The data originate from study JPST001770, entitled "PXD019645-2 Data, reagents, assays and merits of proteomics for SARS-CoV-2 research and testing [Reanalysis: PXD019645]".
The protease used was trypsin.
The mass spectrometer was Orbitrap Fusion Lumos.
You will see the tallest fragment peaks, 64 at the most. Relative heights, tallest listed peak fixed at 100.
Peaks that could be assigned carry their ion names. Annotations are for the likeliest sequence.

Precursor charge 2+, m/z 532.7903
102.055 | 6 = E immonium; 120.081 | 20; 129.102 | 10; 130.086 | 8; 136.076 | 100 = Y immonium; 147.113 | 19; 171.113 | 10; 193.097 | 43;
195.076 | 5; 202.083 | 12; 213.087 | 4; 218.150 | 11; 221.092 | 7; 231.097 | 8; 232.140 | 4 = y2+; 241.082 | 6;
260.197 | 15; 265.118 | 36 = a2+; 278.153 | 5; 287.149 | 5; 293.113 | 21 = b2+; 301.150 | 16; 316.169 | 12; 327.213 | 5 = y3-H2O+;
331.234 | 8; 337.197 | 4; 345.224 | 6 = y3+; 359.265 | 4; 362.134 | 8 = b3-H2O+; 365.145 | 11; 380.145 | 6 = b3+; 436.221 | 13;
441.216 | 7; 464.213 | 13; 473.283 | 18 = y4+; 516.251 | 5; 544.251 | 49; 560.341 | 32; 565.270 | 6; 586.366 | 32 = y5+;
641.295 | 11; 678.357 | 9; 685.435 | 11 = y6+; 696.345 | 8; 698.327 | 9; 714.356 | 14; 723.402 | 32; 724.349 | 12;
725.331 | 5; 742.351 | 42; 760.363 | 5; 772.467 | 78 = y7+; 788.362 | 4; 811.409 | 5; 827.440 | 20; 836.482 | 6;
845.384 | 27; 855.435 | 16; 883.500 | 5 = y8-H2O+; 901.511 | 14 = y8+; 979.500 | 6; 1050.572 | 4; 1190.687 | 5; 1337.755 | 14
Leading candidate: YESVLQLGR
Match probability: 99%
PTMs: none | Formula: C47H77N13O15 | Theoretical neutral mass: 1063.5662 Da | Precursor mass error: -0.2 ppm | Share of listed intensity explained: 36% | Cleavages seen: 7 of 8 | Measured neutral mass: 1063.566 Da